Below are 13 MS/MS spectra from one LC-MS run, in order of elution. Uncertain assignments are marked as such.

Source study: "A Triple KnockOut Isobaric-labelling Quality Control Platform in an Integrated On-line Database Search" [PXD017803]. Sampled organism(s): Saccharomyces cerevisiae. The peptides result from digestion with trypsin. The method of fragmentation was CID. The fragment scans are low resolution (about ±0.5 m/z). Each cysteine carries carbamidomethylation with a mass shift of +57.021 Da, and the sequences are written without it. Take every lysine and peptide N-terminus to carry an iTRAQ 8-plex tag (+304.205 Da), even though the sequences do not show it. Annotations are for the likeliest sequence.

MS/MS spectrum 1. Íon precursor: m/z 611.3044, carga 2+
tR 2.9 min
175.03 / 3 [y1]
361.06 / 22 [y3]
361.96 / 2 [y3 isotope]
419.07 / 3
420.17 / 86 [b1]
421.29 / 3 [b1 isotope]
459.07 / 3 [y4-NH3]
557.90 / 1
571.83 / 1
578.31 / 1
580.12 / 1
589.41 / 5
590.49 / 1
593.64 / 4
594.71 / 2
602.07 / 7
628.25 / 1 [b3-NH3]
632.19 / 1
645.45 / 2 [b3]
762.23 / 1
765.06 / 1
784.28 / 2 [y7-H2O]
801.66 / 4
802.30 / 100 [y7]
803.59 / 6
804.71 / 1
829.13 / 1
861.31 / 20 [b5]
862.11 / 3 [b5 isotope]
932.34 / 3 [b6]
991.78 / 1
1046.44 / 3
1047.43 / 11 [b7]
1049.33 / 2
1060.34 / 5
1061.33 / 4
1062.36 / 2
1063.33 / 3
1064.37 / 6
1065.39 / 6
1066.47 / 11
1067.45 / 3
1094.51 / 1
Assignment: DPQTDADR (65%); alternatively something unlisted (35%)

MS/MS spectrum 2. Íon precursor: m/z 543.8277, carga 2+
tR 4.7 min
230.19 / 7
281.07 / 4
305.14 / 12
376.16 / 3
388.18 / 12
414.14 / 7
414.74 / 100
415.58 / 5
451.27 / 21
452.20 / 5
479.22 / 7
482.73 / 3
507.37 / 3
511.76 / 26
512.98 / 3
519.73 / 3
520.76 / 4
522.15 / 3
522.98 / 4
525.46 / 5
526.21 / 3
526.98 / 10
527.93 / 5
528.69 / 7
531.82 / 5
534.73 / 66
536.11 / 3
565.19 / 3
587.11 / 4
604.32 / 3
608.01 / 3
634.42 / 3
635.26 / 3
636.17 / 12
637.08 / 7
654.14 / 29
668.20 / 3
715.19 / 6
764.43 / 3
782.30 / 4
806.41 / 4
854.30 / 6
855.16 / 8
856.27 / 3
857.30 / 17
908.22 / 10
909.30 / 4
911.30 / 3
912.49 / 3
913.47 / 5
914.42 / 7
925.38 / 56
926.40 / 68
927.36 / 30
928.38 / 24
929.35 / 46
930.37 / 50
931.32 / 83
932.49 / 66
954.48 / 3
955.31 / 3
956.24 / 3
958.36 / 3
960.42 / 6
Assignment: no reliable match

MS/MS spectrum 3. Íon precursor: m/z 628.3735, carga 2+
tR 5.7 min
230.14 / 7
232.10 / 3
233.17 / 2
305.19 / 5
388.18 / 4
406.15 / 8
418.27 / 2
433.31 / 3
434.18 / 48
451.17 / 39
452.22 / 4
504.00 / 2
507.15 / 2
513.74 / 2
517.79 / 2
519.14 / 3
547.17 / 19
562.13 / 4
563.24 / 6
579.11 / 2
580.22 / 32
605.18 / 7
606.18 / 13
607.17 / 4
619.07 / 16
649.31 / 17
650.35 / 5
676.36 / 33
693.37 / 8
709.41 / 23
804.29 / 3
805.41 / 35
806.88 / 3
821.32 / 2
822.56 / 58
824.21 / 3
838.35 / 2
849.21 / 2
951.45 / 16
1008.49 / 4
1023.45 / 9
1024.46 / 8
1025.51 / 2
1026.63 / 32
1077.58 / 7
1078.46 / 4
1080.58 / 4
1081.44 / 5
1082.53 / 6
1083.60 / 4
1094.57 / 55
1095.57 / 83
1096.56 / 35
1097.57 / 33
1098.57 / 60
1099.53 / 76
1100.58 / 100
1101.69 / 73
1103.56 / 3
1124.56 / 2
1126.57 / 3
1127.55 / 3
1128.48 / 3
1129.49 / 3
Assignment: none found

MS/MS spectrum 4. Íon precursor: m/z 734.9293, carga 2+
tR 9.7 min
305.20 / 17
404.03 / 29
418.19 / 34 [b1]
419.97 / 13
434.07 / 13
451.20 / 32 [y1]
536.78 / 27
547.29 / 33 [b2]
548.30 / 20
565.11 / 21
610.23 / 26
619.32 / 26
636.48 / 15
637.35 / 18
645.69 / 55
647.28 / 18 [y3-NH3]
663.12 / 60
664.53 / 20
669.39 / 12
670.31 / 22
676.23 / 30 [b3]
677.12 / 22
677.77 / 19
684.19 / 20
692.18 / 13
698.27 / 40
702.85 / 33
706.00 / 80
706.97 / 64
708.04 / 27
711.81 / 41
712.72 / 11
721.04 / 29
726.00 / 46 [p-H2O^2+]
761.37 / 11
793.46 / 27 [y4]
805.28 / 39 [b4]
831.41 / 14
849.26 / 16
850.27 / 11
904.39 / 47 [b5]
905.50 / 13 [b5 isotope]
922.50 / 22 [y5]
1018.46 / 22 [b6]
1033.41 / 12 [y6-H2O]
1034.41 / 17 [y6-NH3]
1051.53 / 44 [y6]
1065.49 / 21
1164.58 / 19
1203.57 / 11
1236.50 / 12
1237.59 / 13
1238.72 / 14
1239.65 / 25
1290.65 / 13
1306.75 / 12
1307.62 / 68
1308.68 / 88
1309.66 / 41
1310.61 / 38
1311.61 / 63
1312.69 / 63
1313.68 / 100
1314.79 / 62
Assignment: LEEEVNK (95%)
PTMs: only the fixed ones
Chemical formula: C50[13C]14H109N15[15N]2O21

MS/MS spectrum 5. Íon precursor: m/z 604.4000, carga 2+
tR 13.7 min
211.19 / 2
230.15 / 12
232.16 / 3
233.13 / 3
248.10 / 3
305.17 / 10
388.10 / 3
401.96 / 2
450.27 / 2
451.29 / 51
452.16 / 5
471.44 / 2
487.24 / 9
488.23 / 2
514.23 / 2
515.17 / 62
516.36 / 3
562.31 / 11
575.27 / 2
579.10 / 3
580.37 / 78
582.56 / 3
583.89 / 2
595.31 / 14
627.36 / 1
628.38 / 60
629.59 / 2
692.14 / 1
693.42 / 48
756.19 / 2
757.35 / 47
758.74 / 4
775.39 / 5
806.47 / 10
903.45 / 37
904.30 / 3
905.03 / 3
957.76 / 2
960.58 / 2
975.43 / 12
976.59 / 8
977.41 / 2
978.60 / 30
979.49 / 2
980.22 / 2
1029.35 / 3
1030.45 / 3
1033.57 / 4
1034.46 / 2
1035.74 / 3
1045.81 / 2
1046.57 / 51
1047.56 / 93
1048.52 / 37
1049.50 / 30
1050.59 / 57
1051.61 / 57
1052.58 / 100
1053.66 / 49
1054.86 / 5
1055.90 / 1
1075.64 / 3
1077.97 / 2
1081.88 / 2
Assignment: no peptide assigned

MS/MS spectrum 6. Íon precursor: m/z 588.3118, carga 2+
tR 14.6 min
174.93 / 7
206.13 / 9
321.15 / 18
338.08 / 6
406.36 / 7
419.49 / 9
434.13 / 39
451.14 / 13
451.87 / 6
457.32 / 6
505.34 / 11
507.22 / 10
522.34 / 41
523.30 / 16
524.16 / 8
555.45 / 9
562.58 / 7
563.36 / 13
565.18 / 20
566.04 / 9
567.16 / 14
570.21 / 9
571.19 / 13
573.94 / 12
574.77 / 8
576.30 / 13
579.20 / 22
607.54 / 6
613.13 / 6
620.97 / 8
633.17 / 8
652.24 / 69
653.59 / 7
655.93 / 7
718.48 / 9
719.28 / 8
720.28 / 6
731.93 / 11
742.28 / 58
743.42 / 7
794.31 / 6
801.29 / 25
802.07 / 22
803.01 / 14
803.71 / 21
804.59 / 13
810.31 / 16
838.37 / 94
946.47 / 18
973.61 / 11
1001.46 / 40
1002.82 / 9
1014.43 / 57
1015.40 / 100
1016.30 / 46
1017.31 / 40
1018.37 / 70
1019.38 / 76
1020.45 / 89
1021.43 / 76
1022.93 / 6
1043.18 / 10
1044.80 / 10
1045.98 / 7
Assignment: unassigned

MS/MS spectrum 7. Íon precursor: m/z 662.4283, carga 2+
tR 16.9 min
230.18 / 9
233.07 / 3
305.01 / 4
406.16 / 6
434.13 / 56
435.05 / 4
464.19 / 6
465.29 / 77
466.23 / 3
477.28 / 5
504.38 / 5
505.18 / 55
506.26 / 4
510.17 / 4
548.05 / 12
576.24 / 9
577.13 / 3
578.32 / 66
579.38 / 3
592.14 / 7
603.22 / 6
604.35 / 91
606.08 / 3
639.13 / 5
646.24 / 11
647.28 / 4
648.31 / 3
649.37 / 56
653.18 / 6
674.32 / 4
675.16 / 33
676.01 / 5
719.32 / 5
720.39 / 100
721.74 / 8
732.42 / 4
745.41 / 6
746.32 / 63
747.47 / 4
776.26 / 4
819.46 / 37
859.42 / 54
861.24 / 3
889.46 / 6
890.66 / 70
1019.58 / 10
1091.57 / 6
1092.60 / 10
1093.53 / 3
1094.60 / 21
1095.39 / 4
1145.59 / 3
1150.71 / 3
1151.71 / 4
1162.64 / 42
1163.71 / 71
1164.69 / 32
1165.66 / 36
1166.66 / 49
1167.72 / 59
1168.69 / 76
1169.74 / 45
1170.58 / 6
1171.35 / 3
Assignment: no peptide assigned

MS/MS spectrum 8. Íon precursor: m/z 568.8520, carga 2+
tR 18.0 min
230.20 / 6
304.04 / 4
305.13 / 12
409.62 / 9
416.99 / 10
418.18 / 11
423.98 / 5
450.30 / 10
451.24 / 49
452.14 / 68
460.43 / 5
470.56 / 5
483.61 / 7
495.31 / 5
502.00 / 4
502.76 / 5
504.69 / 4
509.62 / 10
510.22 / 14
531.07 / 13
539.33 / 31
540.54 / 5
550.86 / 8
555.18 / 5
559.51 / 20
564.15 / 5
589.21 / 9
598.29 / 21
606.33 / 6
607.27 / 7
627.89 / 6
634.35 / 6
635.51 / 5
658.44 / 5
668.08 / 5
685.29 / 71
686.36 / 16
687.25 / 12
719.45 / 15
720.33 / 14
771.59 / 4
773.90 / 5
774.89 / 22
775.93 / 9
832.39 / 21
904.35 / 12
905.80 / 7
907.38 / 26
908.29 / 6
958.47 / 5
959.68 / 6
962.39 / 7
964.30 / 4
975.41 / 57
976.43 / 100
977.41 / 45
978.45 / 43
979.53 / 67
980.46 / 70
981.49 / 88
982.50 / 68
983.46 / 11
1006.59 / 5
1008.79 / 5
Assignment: none found

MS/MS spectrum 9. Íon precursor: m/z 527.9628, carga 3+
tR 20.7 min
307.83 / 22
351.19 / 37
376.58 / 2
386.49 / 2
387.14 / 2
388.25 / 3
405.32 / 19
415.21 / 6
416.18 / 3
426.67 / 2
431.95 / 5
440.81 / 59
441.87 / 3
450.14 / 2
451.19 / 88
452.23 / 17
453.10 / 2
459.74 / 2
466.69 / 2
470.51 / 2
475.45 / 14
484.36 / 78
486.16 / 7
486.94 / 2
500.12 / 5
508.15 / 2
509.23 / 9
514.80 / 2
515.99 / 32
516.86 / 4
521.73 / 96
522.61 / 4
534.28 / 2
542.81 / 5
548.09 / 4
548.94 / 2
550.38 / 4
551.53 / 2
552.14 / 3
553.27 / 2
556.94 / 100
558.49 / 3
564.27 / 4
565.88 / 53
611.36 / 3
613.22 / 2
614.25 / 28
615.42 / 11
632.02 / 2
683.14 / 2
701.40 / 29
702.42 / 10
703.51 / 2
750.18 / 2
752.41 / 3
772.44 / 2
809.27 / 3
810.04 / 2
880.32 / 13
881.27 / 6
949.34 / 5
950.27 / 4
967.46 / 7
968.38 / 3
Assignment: no peptide assigned

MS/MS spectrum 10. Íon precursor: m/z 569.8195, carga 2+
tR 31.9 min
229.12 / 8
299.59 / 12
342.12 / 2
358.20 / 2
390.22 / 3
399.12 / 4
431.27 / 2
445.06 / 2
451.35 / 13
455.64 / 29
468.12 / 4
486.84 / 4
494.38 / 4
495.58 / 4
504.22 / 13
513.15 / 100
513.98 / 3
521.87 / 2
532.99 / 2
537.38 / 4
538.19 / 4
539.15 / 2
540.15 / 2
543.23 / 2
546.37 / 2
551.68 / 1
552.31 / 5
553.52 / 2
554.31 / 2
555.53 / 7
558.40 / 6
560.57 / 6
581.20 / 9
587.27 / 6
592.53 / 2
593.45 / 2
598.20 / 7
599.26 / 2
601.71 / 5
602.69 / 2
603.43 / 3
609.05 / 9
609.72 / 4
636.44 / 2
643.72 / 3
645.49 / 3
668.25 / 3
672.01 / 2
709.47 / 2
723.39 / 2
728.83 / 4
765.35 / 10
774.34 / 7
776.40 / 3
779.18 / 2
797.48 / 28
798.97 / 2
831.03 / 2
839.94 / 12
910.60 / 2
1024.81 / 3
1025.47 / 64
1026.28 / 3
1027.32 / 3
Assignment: not identified

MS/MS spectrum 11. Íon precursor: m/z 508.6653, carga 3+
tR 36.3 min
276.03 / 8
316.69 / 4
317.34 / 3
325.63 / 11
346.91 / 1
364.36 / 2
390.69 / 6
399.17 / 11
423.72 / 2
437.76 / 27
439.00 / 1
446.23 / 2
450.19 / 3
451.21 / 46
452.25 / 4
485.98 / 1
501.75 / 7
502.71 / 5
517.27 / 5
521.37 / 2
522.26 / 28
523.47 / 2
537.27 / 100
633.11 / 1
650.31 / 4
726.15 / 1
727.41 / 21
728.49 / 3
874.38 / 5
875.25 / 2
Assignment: unknown

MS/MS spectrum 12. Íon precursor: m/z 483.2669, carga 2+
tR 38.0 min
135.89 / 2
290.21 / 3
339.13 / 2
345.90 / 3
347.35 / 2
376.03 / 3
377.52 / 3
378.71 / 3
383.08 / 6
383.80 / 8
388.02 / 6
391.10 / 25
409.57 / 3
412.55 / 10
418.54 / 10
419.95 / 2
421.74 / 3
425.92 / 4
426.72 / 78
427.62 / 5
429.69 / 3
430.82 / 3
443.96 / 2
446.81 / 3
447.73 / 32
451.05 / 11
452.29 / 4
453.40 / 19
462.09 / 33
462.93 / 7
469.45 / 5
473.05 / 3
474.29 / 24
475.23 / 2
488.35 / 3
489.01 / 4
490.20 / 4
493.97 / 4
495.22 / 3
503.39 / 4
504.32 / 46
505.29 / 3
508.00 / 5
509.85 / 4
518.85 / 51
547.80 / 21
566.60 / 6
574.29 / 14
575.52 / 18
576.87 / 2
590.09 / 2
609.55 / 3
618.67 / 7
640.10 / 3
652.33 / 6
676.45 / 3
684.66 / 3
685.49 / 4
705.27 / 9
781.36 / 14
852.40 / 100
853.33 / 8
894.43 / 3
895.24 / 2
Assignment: unassigned

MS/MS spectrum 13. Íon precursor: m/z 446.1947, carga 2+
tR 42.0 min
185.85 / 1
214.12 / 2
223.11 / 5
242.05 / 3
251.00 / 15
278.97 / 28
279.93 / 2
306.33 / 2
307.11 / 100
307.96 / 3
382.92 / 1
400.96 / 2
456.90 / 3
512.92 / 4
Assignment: none found